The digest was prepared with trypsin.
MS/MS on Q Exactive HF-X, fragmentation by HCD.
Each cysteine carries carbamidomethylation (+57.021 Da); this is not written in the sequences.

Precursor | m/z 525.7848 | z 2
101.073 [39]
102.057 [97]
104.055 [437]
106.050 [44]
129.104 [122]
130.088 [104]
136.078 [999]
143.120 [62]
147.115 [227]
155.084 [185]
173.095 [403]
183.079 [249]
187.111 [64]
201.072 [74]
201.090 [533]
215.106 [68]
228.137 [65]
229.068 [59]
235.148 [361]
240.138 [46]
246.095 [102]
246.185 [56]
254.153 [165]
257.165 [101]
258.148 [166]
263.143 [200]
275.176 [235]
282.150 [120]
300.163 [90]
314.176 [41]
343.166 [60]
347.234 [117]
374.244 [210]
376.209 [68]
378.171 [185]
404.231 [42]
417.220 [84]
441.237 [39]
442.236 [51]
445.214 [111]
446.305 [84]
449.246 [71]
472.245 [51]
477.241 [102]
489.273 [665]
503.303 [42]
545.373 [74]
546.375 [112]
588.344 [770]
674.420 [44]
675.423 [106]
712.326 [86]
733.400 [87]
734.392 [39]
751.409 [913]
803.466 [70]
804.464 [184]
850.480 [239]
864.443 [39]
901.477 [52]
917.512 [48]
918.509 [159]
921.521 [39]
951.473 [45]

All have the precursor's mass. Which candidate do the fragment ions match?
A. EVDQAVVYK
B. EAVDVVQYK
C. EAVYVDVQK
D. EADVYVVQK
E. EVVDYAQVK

It's C: EAVYVDVQK. Matched b and y ions: 2 for A, 6 for B, 10 for C, 6 for D and 4 for E.

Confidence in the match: almost certain, 99%
Peak labels: Q immonium 101.073 | a1 102.057 | y1-H2O 129.104 | y1-NH3 130.088 | Y immonium 136.078 | y1 147.115 | a2 173.095 | b2-H2O 183.079 | internal-VD-CO 187.111 | b2 201.090 | internal-VD 215.106 | internal-VQ 228.137 | internal-VY-CO 235.148 | y2-H2O 257.165 | y2-NH3 258.148 | internal-VY 263.143 | y2 275.176 | b3-H2O 282.150 | b3 300.163 | internal-VDV 314.176 | internal-DVQ 343.166 | y3 374.244 | y6++ 376.209 | internal-YVD 378.171 | internal-VDVQ 442.236 | b4-H2O 445.214 | y4-NH3 472.245 | internal-VYVD 477.241 | y4 489.273 | y5 588.344 | y6-H2O 733.400 | y6 751.409 | y7 850.480 | y8 921.521
Another precursor seems to contribute: MNEEVVTVK (2+, m/z 524.78): b2 246.095 | y2 246.185 | y3 347.234 | y4 446.305 | y5 545.373 | y6 674.420 | y7 803.466 | y8 917.512